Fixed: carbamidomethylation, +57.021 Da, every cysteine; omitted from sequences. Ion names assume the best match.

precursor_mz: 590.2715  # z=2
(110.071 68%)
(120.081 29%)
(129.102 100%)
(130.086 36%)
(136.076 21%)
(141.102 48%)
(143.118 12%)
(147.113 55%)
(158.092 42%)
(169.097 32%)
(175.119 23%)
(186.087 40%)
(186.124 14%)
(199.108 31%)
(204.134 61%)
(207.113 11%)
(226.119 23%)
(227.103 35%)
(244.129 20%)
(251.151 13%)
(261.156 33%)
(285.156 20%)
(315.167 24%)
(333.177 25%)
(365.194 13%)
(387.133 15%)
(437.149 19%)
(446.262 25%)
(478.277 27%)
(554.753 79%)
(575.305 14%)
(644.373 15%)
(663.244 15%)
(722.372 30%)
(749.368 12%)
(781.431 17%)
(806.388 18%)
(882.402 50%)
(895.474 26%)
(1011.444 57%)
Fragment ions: y1 +K at 147.113 | y2 +G at 204.134 | y3 +E at 333.177 | y4 +I at 446.262 | y5 +E at 575.305 | y6 +F at 722.372 | y7 +C at 882.402 | y8 +E at 1011.444 | y9(2+) +P at 554.753 | b2 +AP at 169.097 | y1-H2O at 129.102 | y1-NH3 at 130.086 | y2-H2O at 186.124 | y3-H2O at 315.167 | a2 at 141.102 | internal-PE-CO at 199.108 | internal-PE at 227.103 | internal-PEC at 387.133 | internal-ECF at 437.149 | internal-PECFE at 663.244 | F immonium at 120.081
Match: APECFEIEGK
Match confidence: 99%
Mods: only the fixed ones
Chemical formula: C51H78N12O18S
Intensity explained: 64%
Bond coverage: 9 of 9
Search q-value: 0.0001
Source protein: NAD-dependent malic enzyme (GQ588_06390, A0A857DG73)
Protein positions: 141-150
Measured neutral mass: 1178.528 Da
Order taken from the database: none

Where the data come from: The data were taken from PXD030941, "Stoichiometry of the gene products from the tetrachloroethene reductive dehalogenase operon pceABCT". Taxonomy: Dehalobacter restrictus. Digested with trypsin. Spectra from Orbitrap Exploris 480, fragmentation method HCD.